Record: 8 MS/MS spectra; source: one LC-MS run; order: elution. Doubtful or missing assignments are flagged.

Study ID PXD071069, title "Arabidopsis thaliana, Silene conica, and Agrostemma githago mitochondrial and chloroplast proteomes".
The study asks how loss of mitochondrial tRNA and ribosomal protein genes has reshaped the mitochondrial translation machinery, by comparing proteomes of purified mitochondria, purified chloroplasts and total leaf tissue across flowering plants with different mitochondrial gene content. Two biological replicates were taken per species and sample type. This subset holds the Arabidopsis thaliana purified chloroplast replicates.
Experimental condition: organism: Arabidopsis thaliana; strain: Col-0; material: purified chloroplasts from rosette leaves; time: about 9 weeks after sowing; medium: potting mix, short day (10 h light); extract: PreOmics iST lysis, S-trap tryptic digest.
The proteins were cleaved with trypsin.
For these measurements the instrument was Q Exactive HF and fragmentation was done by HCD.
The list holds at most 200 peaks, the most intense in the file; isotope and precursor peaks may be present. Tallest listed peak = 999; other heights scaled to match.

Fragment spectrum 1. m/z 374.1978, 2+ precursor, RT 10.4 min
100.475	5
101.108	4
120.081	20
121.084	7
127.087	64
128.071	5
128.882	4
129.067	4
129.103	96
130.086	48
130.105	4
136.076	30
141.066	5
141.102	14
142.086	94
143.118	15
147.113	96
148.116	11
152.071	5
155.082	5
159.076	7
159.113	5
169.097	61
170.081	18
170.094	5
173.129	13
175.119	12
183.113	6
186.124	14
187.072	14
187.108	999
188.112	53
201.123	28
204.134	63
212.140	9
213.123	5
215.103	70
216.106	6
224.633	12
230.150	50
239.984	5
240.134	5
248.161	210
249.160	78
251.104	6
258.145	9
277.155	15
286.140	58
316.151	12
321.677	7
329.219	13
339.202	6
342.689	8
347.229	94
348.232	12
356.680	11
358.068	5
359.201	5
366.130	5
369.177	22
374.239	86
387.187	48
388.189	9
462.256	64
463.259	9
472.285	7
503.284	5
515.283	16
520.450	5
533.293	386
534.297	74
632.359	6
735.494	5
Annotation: y1 +K 147.113; y2 +T 248.161; y3 +V 347.229; y4 +D 462.256; y5 +A 533.293; y6 +V 632.359; b2 +DV 215.103; b3 +A 286.140; y1-H2O 129.103; y1-NH3 130.086; y2-H2O 230.150; y3-H2O 329.219; y5-H2O 515.283; a2 187.108; a3 258.145; int AD-CO 159.076; int VT-CO 173.129; int VT-H2O 183.113; int AD 187.072; int VT 201.123; int DVT 316.151; int ADVT 387.187; immonium K 101.108; y1-H2O iso1 130.105; y1 iso1 148.116; a2 iso1 188.112; b2 iso1 216.106; y3 iso1 348.232; int ADVT iso1 388.189; y4 iso1 463.259; y5 iso1 534.297
Rank 1: DVADVTK 0.99
Calculated monoisotopic mass: 746.3810 Da; Bonds covered: 6 of 6; Stretches of unproven order: none

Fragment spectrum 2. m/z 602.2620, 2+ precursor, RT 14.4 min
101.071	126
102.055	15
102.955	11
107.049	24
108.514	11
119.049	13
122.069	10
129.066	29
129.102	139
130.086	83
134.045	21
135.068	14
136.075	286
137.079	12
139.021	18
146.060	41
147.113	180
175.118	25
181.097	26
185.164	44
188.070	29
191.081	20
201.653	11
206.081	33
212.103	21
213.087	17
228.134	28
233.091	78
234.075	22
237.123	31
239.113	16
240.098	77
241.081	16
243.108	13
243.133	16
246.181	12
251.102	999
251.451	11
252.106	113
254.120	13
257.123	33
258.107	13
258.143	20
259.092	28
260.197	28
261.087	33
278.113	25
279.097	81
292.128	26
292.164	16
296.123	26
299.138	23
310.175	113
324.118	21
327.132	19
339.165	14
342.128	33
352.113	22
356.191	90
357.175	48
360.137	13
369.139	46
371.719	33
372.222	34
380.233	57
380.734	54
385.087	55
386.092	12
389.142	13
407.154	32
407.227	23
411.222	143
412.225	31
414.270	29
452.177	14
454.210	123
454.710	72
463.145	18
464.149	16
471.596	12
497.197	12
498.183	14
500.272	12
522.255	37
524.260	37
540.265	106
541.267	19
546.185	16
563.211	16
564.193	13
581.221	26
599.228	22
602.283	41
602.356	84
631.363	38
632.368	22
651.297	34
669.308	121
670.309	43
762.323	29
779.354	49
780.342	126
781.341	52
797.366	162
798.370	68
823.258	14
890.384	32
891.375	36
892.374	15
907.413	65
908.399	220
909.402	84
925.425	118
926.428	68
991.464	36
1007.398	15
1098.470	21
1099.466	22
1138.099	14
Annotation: y1 +K 147.113; y2 +Y 310.175; y3 +T 411.222; y4 +E 540.265; y5 +E 669.308; y6 +Q 797.366; y7 +Q 925.425; b2 +DY 279.097; b3 +Q 407.154; y1-H2O 129.102; y1-NH3 130.086; y2-H2O 292.164; y4-H2O 522.255; y5-H2O 651.297; y6-H2O 779.354; y6-NH3 780.342; y7-H2O 907.413; y7-NH3 908.399; y7-H2O 2+ 454.210; b2-H2O 261.087; b3-H2O 389.142; a2 251.102; int QE-H2O 240.098; int EE-H2O 241.081; int QQ 257.123; int QE 258.107; int EE 259.092; int YQ 292.128; int EET-H2O 342.128; int EET 360.137; immonium Q 101.071; immonium E 102.055; immonium Y 136.075; immonium Y iso1 137.079; a2 iso1 252.106; y3 iso1 412.225; y7-H2O 2+ iso1 454.710; y4 iso1 541.267; y5 iso1 670.309; y6-NH3 iso1 781.341; y6 iso1 798.370; y7-NH3 iso1 909.402; y7 iso1 926.428
Rank 1: DYQQEETYK 0.99
Calculated monoisotopic mass: 1202.5091 Da; Bonds covered: 7 of 8; Stretches of unproven order: D1-Y2

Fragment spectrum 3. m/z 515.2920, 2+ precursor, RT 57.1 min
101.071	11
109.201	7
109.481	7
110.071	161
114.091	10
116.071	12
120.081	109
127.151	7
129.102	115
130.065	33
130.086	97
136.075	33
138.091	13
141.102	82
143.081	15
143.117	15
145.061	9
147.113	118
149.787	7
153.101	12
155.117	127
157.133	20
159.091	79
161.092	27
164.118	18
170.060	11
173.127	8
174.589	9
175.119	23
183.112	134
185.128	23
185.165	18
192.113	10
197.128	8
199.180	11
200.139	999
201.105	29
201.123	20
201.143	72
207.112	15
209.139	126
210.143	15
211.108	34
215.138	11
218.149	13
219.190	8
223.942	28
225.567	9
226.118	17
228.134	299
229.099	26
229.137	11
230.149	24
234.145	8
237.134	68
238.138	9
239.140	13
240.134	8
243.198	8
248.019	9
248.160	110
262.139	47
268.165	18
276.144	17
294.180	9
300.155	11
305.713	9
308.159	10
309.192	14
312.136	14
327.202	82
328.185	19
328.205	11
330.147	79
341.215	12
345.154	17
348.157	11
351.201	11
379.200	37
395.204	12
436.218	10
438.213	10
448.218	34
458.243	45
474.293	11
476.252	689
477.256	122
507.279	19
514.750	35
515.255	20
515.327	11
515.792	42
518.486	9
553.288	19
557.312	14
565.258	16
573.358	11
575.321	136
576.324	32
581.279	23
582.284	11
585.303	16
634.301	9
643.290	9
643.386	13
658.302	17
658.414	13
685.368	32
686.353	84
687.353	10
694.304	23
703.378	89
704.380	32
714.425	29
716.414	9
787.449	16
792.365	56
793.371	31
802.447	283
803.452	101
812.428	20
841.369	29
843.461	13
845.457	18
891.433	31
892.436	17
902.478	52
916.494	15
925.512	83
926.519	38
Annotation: y1 +K 147.113; y2 +T 248.160; y3 +M 379.200; y4 +P 476.252; y5 +V 575.321; y6 +Q 703.378; y7 +V 802.447; b2 +NI 228.134; b3 +V 327.202; y1-H2O 129.102; y1-NH3 130.086; y2-H2O 230.149; y4-H2O 458.243; y5-H2O 557.312; y6-H2O 685.368; y6-NH3 686.353; b2-NH3 211.108; b3-H2O 309.192; a2 200.139; int VP 197.128; int PM-CO 201.105; int PM 229.099; int PMT-H2O 312.136; int PMT 330.147; int IVQ 341.215; immonium Q 101.071; a2 iso1 201.143; b2 iso1 229.137; b3 iso1 328.205; y4 iso1 477.256; y5 iso1 576.324; y6-NH3 iso1 687.353; y6 iso1 704.380; y7 iso1 803.452
Rank 1: NIVQVPMTK 0.99
Calculated monoisotopic mass: 1028.5689 Da; Bonds covered: 7 of 8; Stretches of unproven order: N1-I2
Probable co-eluting peptide: KDEGIDLLK (2+), giving b6 658.302; y6 658.414; y7 787.449; y8 902.478

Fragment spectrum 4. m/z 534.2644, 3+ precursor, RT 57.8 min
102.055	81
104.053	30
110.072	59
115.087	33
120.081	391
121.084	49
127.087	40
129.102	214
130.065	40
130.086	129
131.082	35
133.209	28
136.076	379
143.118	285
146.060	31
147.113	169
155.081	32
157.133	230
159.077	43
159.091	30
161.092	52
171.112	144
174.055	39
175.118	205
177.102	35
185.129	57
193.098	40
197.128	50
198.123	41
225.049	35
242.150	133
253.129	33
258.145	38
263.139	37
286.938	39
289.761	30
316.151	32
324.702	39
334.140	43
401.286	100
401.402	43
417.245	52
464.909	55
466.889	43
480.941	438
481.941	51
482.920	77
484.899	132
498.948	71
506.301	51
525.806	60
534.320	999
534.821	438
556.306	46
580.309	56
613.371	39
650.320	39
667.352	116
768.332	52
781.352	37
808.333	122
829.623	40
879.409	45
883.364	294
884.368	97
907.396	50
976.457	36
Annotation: y1 +K 147.113; y5 650.320; y6 +M 781.352; b2 +AV 171.112; b3 +A 242.150; y1-H2O 129.102; y1-NH3 130.086; a2 143.118; immonium E 102.055; immonium M 104.053; immonium Y 136.076
Rank 1: AVAVYGTSAMQEM(ox)VK 0.75 or AVAVYGTSAM(ox)QEMVK 0.15
Positional isomers that this scan does not fully resolve.

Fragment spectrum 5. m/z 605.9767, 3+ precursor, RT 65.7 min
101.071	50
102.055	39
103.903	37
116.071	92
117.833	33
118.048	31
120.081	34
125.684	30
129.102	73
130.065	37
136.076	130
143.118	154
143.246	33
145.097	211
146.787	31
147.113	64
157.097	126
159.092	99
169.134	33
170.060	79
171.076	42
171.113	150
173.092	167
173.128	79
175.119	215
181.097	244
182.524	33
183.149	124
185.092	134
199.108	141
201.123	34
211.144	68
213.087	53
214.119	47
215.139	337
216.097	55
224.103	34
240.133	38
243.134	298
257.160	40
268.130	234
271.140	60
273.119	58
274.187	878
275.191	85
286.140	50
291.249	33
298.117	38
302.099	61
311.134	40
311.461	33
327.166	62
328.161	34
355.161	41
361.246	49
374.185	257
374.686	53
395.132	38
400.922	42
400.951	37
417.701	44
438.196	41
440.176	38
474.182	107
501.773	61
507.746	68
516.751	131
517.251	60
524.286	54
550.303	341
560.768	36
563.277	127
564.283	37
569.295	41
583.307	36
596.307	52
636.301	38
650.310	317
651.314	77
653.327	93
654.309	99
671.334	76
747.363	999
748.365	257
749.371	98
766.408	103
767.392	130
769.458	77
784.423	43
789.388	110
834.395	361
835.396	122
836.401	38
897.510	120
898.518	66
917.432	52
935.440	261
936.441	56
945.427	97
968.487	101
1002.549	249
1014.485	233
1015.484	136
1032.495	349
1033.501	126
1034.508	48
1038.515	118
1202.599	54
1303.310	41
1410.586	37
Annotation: y1 +R 175.119; y2 +V 274.187; y5 +SSD 563.277; y6 +S 650.310; y7 +P 747.363; y7 2+ 374.185; y8 +S 834.395; y8 2+ 417.701; y9 +T 935.440; y10 +P 1032.495; y10 2+ 516.751; y12 +GL 1202.599; b2 +LE 243.134; b7 671.334; b8 +L 784.423; y2-NH3 257.160; y9-H2O 917.432; y10-H2O 1014.485; y10-H2O 2+ 507.746; b6-H2O 596.307; b7-H2O 653.327; b7-NH3 654.309; b8-H2O 766.408; b8-NH3 767.392; a2 215.139; int GV-CO 129.102; int GL-CO 143.118; int GV 157.097; int GL 171.113; int PT-H2O 181.097; int LP-CO 183.149; int SP 185.092; int PT 199.108; int LP 211.144; int GVG 214.119; int TN 216.097; int PTS-H2O 268.130; int NGV 271.140; int TNG 273.119; int PTS 286.140; int NGVG 328.161; int PSSSD 474.182; immonium E 102.055; y2 iso1 275.191; y7 2+ iso1 374.686; y10 2+ iso1 517.251; y5 iso1 564.283; y6 iso1 651.314; y7 iso1 748.365; y7 iso2 749.371; y8 iso1 835.396; y8 iso2 836.401; y9 iso1 936.441; y10-H2O iso1 1015.484; y10 iso1 1033.501; y10 iso2 1034.508
Rank 1: LETNGVGLPTSPSSSDVR 0.99
Calculated monoisotopic mass: 1814.9010 Da; Bonds covered: 11 of 17; Stretches of unproven order: L1-E2, T3-V6, S14-D16

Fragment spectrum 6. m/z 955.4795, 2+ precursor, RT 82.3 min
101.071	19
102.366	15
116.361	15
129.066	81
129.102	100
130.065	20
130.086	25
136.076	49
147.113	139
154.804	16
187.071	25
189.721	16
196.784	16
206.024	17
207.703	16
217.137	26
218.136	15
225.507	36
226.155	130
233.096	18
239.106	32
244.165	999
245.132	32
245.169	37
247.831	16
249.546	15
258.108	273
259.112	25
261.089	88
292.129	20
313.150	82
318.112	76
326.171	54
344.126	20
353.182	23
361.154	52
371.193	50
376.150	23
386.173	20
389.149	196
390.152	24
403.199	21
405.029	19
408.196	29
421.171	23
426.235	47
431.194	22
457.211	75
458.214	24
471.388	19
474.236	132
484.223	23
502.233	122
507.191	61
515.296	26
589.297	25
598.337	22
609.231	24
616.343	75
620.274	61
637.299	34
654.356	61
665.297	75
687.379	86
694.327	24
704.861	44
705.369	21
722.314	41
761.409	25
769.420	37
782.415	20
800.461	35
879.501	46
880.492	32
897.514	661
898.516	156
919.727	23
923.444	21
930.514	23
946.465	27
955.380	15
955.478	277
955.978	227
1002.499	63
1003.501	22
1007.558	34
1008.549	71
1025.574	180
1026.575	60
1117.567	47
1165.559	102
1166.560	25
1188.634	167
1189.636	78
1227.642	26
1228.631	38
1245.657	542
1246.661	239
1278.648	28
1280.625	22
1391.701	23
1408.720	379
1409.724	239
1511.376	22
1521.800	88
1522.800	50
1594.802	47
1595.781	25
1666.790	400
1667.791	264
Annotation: y1 +K 147.113; y2 +P 244.165; y4 +RD 515.296; y5 +T 616.343; y6 +A 687.379; y7 +L 800.461; y8 +P 897.514; y9 +Q 1025.574; y10 +Y 1188.634; y11 +G 1245.657; y12 +Y 1408.720; y12 2+ 704.861; y13 +L 1521.800; y13 2+ 761.409; b2 +AG 129.066; b3 +E 258.108; b4 +M 389.149; b5 +L 502.233; b6 +Y 665.297; b7 +G 722.314; b15 1666.790; y1-H2O 129.102; y1-NH3 130.086; y2-H2O 226.155; y8-H2O 879.501; y8-NH3 880.492; y9-H2O 1007.558; y9-NH3 1008.549; y11-H2O 1227.642; y11-NH3 1228.631; y12-NH3 1391.701; b5-H2O 484.223; a2 101.071; a4 361.154; a5 474.236; a6 637.299; a7 694.327; p-H2O 2+ 946.465; p 2+ 955.478; int GE 187.071; int ML-CO 217.137; int EM-CO 233.096; int ML 245.132; int EM 261.089; int YQ 292.129; int GEM 318.112; int MLY 408.196; int GEML 431.194; int PLATRD 654.356; immonium Y 136.076; y2 iso1 245.169; b3 iso1 259.112; b4 iso1 390.152; y12 2+ iso1 705.369; y8 iso1 898.516; p 2+ iso1 955.978; y9 iso1 1026.575; y10 iso1 1189.636; y11 iso1 1246.661; y12 iso1 1409.724; y13 iso1 1522.800; b15 iso1 1667.791
Rank 1: AGEMLYGYQPLATRDPK 0.99
Calculated monoisotopic mass: 1908.9404 Da; Bonds covered: 14 of 16; Stretches of unproven order: A1-G2, R14-D15

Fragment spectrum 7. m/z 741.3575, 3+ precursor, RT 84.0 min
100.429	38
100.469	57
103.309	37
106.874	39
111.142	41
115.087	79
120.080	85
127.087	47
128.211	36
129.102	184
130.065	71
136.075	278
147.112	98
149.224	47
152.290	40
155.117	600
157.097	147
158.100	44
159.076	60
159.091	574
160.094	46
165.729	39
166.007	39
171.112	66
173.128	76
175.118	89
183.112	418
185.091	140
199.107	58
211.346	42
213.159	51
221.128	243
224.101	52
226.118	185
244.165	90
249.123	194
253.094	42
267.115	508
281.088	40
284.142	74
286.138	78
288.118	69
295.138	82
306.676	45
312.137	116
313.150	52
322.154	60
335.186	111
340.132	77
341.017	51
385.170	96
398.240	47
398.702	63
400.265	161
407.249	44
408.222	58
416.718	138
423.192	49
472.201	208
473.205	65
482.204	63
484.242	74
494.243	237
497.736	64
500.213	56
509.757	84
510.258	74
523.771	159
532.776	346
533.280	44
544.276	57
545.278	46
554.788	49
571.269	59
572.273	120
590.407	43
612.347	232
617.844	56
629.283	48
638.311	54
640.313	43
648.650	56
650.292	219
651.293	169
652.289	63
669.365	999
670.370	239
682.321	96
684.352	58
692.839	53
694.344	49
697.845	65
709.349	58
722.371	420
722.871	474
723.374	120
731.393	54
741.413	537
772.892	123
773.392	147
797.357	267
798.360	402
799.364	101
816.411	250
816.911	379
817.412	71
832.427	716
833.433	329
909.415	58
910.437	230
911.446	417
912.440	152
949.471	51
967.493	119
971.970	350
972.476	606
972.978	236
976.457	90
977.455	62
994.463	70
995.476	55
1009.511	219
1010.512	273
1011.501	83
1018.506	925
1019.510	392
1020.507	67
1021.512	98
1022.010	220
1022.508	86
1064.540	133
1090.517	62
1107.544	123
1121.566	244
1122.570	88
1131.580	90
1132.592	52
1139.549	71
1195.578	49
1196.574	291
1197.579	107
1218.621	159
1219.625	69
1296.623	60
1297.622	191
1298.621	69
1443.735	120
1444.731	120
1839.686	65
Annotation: y1 +K 147.112; y5 612.347; y5 2+ 306.676; y6 +G 669.365; y6 2+ 335.186; y7 +Y 832.427; y7 2+ 416.718; y11 1296.623; y16 2+ 909.415; y1-H2O 129.102; immonium F 120.080; immonium Y 136.075; y6 iso1 670.370; y7 iso1 833.433
Rank 1: QLYSAAEYFETSYGKAEHK 0.90
Calculated monoisotopic mass: 2221.0328 Da; Bonds covered: 6 of 18; Stretches of unproven order: Q1-Y3, S4-Y8, F9-S12, K15-H18

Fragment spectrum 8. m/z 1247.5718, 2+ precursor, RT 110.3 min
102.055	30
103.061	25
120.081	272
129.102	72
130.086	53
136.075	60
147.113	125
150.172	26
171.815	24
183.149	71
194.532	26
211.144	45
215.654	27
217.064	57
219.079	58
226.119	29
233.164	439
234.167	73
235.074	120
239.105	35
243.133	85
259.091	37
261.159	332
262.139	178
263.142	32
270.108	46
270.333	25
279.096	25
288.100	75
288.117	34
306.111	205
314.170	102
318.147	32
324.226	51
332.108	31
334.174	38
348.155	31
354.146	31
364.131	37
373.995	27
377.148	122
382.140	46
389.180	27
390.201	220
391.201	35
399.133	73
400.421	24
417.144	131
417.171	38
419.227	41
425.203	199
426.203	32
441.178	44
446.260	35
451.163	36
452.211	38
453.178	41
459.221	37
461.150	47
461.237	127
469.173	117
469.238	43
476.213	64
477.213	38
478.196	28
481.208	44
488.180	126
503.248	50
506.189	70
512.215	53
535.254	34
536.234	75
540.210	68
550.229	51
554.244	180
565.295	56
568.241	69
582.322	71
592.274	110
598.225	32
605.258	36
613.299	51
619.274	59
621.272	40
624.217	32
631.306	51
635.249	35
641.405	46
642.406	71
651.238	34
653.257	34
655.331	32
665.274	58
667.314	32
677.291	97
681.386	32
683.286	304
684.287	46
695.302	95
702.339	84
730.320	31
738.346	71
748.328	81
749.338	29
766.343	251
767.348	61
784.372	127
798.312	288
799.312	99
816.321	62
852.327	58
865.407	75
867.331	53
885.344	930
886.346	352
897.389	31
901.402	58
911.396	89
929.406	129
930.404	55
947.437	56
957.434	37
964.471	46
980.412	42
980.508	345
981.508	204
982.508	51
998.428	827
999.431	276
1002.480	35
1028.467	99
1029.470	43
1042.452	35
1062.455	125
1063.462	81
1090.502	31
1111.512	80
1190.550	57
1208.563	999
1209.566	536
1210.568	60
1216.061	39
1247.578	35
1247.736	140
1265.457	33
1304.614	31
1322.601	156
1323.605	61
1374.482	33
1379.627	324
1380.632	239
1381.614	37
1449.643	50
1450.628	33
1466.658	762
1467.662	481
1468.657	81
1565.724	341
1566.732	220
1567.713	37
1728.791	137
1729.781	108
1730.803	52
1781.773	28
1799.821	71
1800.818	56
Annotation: y1 +K 147.113; y2 +D 262.139; y3 +Y 425.203; y4 +E 554.244; y5 +E 683.286; y6 +D 798.312; y7 +S 885.344; y8 +L 998.428; y9 +I 1111.512; y10 +P 1208.563; y11 +N 1322.601; y12 +G 1379.627; y13 +S 1466.658; y14 +V 1565.724; y15 +Y 1728.791; y16 +A 1799.821; b2 +FL 261.159; b3 +E 390.201; b4 +A 461.237; b6 +SM(ox) 695.302; b7 +A 766.343; b8 +Y 929.406; b9 +V 1028.467; y1-H2O 129.102; y1-NH3 130.086; y4-H2O 536.234; y5-H2O 665.274; y7-H2O 867.331; y8-H2O 980.412; y10-H2O 1190.550; y13-NH3 1449.643; b6-CH4SO 631.306; b6-H2O 677.291; b7-CH4SO 702.339; b7-H2O 748.328; b8-CH4SO 865.407; b8-H2O 911.396; b9-CH4SO 964.471; a2 233.164; a6 667.314; a7 738.346; int PI-CO 183.149; int PI 211.144; int SM(ox)-H2O 217.064; int M(ox)A 219.079; int SM(ox) 235.074; int LE 243.133; int EE 259.091; int EAS-H2O 270.108; int YD 279.096; int ASM(ox)-H2O 288.100; int EAS 288.117; int ASM(ox) 306.111; int LEA 314.170; int PIL 324.226; int SDE 332.108; int AYV 334.174; int ASM(ox)A 377.148; int M(ox)AY 382.140; int SDEE 461.150; int SM(ox)AY 469.173; int M(ox)AYV 481.208; int PILSDE 655.331; immonium E 102.055; immonium F 120.081; immonium Y 136.075; a2 iso1 234.167; y2 iso1 263.142; b3 iso1 391.201; y3 iso1 426.203; y5 iso1 684.287; b7-H2O iso1 749.338; b7 iso1 767.348; y6 iso1 799.312; y7 iso1 886.346; b8 iso1 930.404; y8 iso1 999.431; b9 iso1 1029.470; y10 iso1 1209.566; y10 iso2 1210.568; y11 iso1 1323.605; y12 iso1 1380.632; y13 iso1 1467.662; y13 iso2 1468.657; y14 iso1 1566.732; y15 iso1 1729.781; y16 iso1 1800.818
Rank 1: FLEASM(ox)AYVSGNPILSDEEYDK 0.99
Calculated monoisotopic mass: 2493.1257 Da; Bonds covered: 19 of 21; Stretches of unproven order: F1-L2, S5-M6